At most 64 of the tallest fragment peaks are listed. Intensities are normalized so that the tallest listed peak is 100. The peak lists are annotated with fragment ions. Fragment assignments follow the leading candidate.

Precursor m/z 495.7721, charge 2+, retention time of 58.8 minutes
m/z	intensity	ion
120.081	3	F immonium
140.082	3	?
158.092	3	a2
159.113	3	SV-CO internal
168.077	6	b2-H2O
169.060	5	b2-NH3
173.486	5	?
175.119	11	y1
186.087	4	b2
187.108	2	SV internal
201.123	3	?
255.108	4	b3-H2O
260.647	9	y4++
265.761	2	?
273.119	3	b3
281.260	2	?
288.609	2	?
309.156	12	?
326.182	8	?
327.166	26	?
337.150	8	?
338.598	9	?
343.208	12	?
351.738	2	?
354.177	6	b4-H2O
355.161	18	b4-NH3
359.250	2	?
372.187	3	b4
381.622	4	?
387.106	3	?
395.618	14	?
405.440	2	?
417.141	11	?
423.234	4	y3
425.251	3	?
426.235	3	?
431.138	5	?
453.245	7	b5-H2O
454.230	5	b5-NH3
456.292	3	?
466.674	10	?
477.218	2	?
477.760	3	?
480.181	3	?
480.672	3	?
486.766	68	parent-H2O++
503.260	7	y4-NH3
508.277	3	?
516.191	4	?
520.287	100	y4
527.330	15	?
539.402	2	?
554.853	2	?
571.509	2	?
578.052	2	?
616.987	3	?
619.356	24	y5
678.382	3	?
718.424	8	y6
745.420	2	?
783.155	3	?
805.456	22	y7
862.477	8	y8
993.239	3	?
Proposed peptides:
1. QGSVVPFTR 99%
Mods: none
Formula: C44H71N13O13
Precursor error: +0.2 ppm
Measured neutral mass: 989.530 Da

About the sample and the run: The sample was prepared from Chlamydomonas reinhardtii. The sample: material: soluble secretome of mating gametes; extract: SDS-PAGE gel slice, tryptic digest. Enzyme: trypsin. The instrument in this experiment was Orbitrap Fusion.